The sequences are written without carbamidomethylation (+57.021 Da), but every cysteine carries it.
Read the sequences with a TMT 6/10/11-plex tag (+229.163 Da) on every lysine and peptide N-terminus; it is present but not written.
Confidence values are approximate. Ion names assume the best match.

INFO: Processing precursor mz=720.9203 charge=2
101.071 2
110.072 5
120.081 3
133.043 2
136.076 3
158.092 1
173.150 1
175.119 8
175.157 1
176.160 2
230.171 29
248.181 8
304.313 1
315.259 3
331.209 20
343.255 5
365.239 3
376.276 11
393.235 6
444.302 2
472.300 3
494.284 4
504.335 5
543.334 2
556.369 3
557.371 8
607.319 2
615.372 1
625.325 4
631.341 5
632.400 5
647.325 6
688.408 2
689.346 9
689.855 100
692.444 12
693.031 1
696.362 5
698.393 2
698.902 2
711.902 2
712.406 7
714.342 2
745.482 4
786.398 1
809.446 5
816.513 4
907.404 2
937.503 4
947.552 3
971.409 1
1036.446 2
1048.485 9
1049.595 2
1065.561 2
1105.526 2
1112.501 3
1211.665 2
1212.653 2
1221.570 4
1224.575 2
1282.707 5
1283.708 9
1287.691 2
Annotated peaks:
immonium Q: 101.07
immonium Y: 136.08
intact tag: 230.17
a1: 365.24
y1: 376.28
b1: 393.24
b2: 494.28
y2: 504.34
b3-H2O: 607.32
y3-NH3: 615.37
b3: 625.33
y3: 632.40
b4: 696.36
precursor-NH3++: 712.41
y4: 745.48
b5: 809.45
y5: 816.51
b6: 937.50
y6: 947.55
b7: 1065.56
First choice: YTMALQQK [99%]
Mods: only the fixed ones; Calculated monoisotopic mass: 1439.8212 Da; Error: +3.4 ppm; Cleavages seen: 7 of 7; Measured neutral mass: 1439.826 Da; Residues the ladder does not order: none
Likely also present: LEAM(ox)CFDGVR [z=2] - y1 175.12, y3 331.21, b2 472.30, b3 543.33, y8 971.41, b7 1112.50

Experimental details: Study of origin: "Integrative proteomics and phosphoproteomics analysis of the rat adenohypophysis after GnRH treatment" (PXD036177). Sample from Rattus norvegicus. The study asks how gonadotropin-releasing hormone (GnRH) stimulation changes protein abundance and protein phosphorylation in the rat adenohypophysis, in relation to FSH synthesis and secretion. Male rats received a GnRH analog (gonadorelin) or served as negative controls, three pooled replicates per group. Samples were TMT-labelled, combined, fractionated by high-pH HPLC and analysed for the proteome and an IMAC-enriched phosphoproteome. Sample conditions: material: adenohypophysis; multiplexed conditions: negative control and GnRH (gonadorelin) treated. Digestion of the proteins employed trypsin. Precursors were fragmented using HCD; instrument: Q Exactive HF.